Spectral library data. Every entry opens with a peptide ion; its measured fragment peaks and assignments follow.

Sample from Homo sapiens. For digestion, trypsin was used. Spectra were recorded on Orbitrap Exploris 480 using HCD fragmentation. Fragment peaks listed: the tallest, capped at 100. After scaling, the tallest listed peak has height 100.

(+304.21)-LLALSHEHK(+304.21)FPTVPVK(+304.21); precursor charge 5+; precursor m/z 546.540
mz=110.071 int=12 (Imm-H)
mz=120.081 int=4 (Imm-F)
mz=146.092 int=4
mz=169.134 int=14
mz=181.097 int=2
mz=194.648 int=2
mz=195.076 int=2
mz=197.128 int=3
mz=199.181 int=1
mz=211.119 int=2
mz=212.103 int=4
mz=223.071 int=2
mz=225.124 int=1
mz=226.164 int=2 (y1^2)
mz=230.170 int=11
mz=239.114 int=6
mz=240.098 int=15
mz=242.150 int=8
mz=248.194 int=2
mz=257.125 int=7
mz=272.172 int=2
mz=281.188 int=6
mz=281.679 int=7
mz=305.215 int=15 (intact tag)
mz=324.224 int=14 (y3^2)
mz=336.704 int=2
mz=337.195 int=7
mz=345.217 int=13
mz=345.709 int=2
mz=351.130 int=4
mz=368.157 int=2
mz=388.288 int=14
mz=390.304 int=2 (a1)
mz=392.711 int=2
mz=400.733 int=6
mz=409.246 int=9
mz=418.299 int=9 (b1)
mz=444.223 int=1
mz=449.269 int=2
mz=450.317 int=5
mz=451.320 int=92 (y1)
mz=461.304 int=4
mz=463.299 int=4
mz=470.301 int=2 (b6^2)
mz=491.294 int=14
mz=520.826 int=1
mz=531.383 int=6 (b2)
mz=534.823 int=6 (b7^2)
mz=537.339 int=2 (y7-H2O^2)
mz=540.669 int=1
mz=550.334 int=3
mz=550.388 int=15 (y2)
mz=560.315 int=17
mz=561.372 int=3
mz=562.352 int=16
mz=577.322 int=2
mz=578.326 int=54
mz=579.378 int=32
mz=586.362 int=7
mz=589.355 int=4
mz=592.332 int=2
mz=595.359 int=2
mz=595.694 int=13 (b10^3)
mz=602.420 int=7 (b3)
mz=603.353 int=5 (b8^2)
mz=625.834 int=2
mz=645.404 int=2
mz=647.055 int=2
mz=647.441 int=15 (y3)
mz=655.390 int=2
mz=655.724 int=11
mz=661.728 int=2 (b12^3)
mz=663.415 int=17
mz=672.399 int=3
mz=673.400 int=17
mz=679.749 int=2
mz=685.419 int=2
mz=689.428 int=5
mz=690.409 int=21
mz=691.410 int=100
mz=706.434 int=1
mz=707.437 int=18
mz=715.503 int=4 (b4)
mz=717.894 int=2
mz=741.443 int=2
mz=776.499 int=5
mz=800.458 int=2
mz=801.441 int=7
mz=802.536 int=5 (b5)
mz=803.488 int=2
mz=804.494 int=39
mz=814.978 int=1
mz=815.476 int=2
mz=818.469 int=11
mz=821.524 int=3
mz=835.497 int=5
mz=905.020 int=2
mz=906.022 int=3
mz=932.552 int=11 (b11-H2O^2)
mz=1068.641 int=2 (b7)
Posterior probability: 0.99

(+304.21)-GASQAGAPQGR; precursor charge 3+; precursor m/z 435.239
mz=110.071 int=90
mz=112.087 int=18 (Imm-R-NH3)
mz=113.071 int=5
mz=114.091 int=7
mz=115.086 int=16
mz=116.071 int=11
mz=136.062 int=4
mz=136.076 int=4
mz=153.066 int=4
mz=155.081 int=6
mz=157.108 int=5 (y1-H2O)
mz=158.092 int=23 (y1-NH3)
mz=159.100 int=5
mz=175.119 int=95 (y1)
mz=181.061 int=5
mz=183.076 int=3
mz=198.087 int=9
mz=198.124 int=5
mz=207.643 int=6
mz=216.098 int=4
mz=221.640 int=4
mz=226.118 int=19 (internal GAP)
mz=229.129 int=28 (y4^2)
mz=230.170 int=21
mz=232.140 int=8 (y2)
mz=233.139 int=4
mz=237.654 int=4
mz=246.156 int=4
mz=248.194 int=7
mz=251.651 int=15
mz=257.159 int=3
mz=260.164 int=11
mz=276.216 int=8
mz=283.140 int=5 (internal PQG)
mz=289.162 int=7
mz=290.170 int=5
mz=300.167 int=7
mz=304.231 int=3
mz=305.214 int=23 (intact tag)
mz=315.680 int=12
mz=322.241 int=4
mz=326.146 int=3
mz=328.688 int=4
mz=333.188 int=5
mz=339.704 int=5
mz=343.172 int=5 (y3-NH3)
mz=344.180 int=4
mz=348.256 int=26
mz=350.743 int=4
mz=360.199 int=13 (y3)
mz=361.183 int=3
mz=362.236 int=30 (b1)
mz=376.251 int=36
mz=386.214 int=19
mz=386.735 int=17
mz=389.715 int=12
mz=392.246 int=10
mz=397.219 int=4
mz=402.728 int=6
mz=403.228 int=100
mz=405.278 int=12 (a2)
mz=406.262 int=5
mz=407.265 int=17
mz=420.241 int=9
mz=421.272 int=4
mz=427.715 int=5
mz=433.273 int=62 (b2)
mz=440.224 int=17 (y4-NH3)
mz=442.273 int=8
mz=450.213 int=7
mz=451.319 int=7
mz=455.265 int=6
mz=457.251 int=52 (y4)
mz=492.311 int=4 (a3)
mz=502.294 int=34 (b3-H2O)
mz=519.323 int=8
mz=520.304 int=26 (b3)
mz=528.289 int=10 (y5)
mz=537.332 int=11
mz=560.301 int=4
mz=576.286 int=5
mz=585.310 int=45 (y6)
mz=620.370 int=6 (a4)
mz=630.353 int=4 (b4-H2O)
mz=631.338 int=10 (b4-NH3)
mz=633.306 int=5
mz=648.323 int=29
mz=648.365 int=18 (b4)
mz=649.325 int=34
mz=650.331 int=47
mz=656.347 int=27 (y7)
mz=677.322 int=4
mz=679.328 int=3
mz=695.326 int=4
mz=697.321 int=3
mz=711.344 int=9
mz=713.356 int=9
mz=714.329 int=10
mz=772.467 int=4
mz=909.525 int=4
Posterior probability: 0.99